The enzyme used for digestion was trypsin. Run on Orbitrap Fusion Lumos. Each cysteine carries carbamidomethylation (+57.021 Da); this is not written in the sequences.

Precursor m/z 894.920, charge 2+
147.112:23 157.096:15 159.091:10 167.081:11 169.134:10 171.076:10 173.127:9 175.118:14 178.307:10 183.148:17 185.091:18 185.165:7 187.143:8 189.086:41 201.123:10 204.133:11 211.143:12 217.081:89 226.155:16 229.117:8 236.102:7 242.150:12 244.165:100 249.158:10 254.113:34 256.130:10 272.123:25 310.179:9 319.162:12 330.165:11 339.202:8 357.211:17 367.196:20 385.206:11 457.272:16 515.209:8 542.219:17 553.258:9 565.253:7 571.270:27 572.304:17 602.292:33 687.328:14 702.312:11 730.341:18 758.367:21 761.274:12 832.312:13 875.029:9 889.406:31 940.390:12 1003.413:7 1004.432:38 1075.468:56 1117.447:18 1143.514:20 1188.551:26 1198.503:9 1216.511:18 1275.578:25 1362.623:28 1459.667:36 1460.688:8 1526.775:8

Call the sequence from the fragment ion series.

Precursor m/z 894.920 at 2+ works out to 1787.825 Da neutral mass.

y series (read from the C-terminus; start 19.018, water plus a proton):
y1 147.112: +128.094 = K
y2 244.165: +97.053 = P
y4 457.272: +213.107 = a gap (could be G + R, or N + V, in either order)
y5 572.304: +115.032 = D
y6 687.328: +115.024 = D
y7 758.367: +71.039 = A
y8 889.406: +131.039 = M
y9 1004.432: +115.026 = D
y10 1075.468: +71.036 = A
y11 1188.551: +113.083 = L/I
y12 1275.578: +87.027 = S
y13 1362.623: +87.045 = S
y14 1459.667: +97.044 = P
From: last y ion; to: whole peptide (MH+); difference: 329.17 = residues left unassigned

Starting from a proton (1.007), the b series reads from the N-terminus:
b2 217.081: +216.074 = a gap (could be D + T, or E + S, in either order)
b3 330.165: +113.084 = L/I

What the steps support is {216.074}LPSSLADMADD{213.107}PK; they leave the rest open. L is written for L/I.

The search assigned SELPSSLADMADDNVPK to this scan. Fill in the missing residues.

- SE: calculated 216.075, observed 216.074
- NV: calculated 213.111, observed 213.107
Calculated mass 1787.825 Da; observed 1787.825 Da.

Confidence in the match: confident, 99%
Explained peaks: y1 = 147.11 | internal-PS-CO = 157.10 | internal-PS-H2O = 167.08 | internal-SL-CO = 173.13 | internal-LP-CO = 183.15 | internal-PS = 185.09 | a2 = 189.09 | internal-SL = 201.12 | internal-LP = 211.14 | b2 = 217.08 | y2-H2O = 226.16 | y2 = 244.17 | internal-PSS-H2O = 254.11 | internal-PSS = 272.12 | b3 = 330.17 | internal-LPSS = 385.21 | y4 = 457.27 | internal-PSSLAD = 571.27 | y5 = 572.30 | y6 = 687.33 | y14++ = 730.34 | y7 = 758.37 | y8 = 889.41 | y9 = 1004.43 | y10 = 1075.47 | y11 = 1188.55 | y12 = 1275.58 | y13 = 1362.62 | y14 = 1459.67